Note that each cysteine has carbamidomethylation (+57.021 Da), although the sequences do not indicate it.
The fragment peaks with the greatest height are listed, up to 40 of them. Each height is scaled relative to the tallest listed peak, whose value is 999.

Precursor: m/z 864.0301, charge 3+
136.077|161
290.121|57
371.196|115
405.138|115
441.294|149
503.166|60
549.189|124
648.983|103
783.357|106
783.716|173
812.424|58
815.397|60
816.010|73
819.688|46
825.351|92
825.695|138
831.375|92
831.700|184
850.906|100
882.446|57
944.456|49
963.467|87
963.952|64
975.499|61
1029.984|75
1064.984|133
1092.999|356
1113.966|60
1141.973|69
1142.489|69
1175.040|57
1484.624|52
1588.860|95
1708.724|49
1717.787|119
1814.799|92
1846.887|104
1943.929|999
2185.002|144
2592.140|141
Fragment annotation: 1717.79 -> y14, 1846.89 -> y15, 1943.93 -> y16, 1029.98 -> y17²⁺, 1141.97 -> y19²⁺, 850.91 -> y14-NH3²⁺, 963.47 -> y16-H2O²⁺, 963.95 -> y16-NH3²⁺, 2185.00 -> y19-H3PO4, 1093.00 -> y19-H3PO4²⁺, 290.12 -> b3-H2O, 549.19 -> b6-H3PO4, 831.38 -> precursor-H3PO4³⁺, 136.08 -> imm(Y)
Best candidate: GSYGS(+79.97)DPEEEEEYRQQLAAHSK
How sure: 0.40
Other possibilities: GSYGSDPEEEEEYRQQLAAHS(+79.97)K, 0.10
Positional isomers that this scan does not fully resolve.
Neutral mass: 2589.068 Da

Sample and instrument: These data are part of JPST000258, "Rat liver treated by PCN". The sample was obtained from Rattus rattus. Conditions of this sample: material: liver. Enzymatic digestion was performed using trypsin. What were the spectra measured on? TripleTOF 5600.